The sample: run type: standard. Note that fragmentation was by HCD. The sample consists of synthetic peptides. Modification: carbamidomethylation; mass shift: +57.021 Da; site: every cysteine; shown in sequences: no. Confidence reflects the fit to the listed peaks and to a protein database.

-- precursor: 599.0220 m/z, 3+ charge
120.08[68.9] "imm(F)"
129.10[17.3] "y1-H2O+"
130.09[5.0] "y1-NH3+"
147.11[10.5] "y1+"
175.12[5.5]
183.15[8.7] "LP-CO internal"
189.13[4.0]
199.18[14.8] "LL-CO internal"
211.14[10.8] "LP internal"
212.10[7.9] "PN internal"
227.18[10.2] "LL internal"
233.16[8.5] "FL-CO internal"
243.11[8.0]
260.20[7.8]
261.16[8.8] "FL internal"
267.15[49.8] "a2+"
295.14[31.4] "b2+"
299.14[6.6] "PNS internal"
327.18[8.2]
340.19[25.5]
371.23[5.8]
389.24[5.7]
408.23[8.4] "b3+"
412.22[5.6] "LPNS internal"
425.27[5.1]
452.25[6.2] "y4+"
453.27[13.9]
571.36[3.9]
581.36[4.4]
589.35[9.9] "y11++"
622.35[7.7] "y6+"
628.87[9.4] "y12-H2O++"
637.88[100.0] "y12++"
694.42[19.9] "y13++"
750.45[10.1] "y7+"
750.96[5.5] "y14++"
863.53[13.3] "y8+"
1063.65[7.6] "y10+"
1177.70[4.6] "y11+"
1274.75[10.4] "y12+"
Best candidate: FFLLPNSIIKAVFGTK (99%)
Modifications: none
Formula: C89H139N19O20
Explained intensity: 83%
Precursor neutral mass: 1794.044 Da
Residues the ladder does not order: S7-I8, A11-V12, F13-T15